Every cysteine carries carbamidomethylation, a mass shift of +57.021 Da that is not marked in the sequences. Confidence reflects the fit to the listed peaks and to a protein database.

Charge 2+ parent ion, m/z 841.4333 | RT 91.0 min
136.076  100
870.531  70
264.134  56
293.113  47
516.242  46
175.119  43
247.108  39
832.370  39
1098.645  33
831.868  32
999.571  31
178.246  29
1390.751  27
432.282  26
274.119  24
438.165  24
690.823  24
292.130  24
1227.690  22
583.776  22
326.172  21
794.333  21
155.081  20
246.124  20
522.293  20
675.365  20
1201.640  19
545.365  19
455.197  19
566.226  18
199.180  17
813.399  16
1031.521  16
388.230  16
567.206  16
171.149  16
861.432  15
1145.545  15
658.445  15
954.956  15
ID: QYYEVEPDILTLAK (90%)
Formula: C78H120N16O25
Error: -5.4 ppm
Share of listed intensity explained: 55%
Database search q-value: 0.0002
Neutral mass: 1680.852 Da
Peptide ends: one end was not made by the enzyme
Assigned peaks:
136.076  100 "imm Y"
870.531  70 "y8"
264.134  56 "a2"
293.113  47 "internal-YE"
516.242  46 "unknown"
175.119  43 "unknown"
247.108  39 "unknown"
832.370  39 "unknown"
1098.645  33 "y10"
831.868  32 "unknown"
999.571  31 "y9"
178.246  29 "unknown"
1390.751  27 "y12"
432.282  26 "y4"
274.119  24 "b2-H2O"
438.165  24 "b3-NH3"
690.823  24 "unknown"
292.130  24 "b2"
1227.690  22 "y11"
583.776  22 "unknown"
326.172  21 "internal-VEP"
794.333  21 "b6-H2O"
155.081  20 "unknown"
246.124  20 "unknown"
522.293  20 "unknown"
675.365  20 "unknown"
1201.640  19 "unknown"
545.365  19 "y5"
455.197  19 "b3"
566.226  18 "b4-H2O"
199.180  17 "unknown"
813.399  16 "unknown"
1031.521  16 "unknown"
388.230  16 "unknown"
567.206  16 "b4-NH3"
171.149  16 "unknown"
861.432  15 "unknown"
1145.545  15 "unknown"
658.445  15 "y6"
954.956  15 "unknown"

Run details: The sample originates from Moorella thermoacetica ATCC 39073. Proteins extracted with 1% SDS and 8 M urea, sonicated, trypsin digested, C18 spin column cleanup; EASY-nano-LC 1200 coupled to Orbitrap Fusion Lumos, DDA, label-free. Digestion protease: trypsin. Recorded with HCD fragmentation (instrument: Orbitrap Fusion Lumos).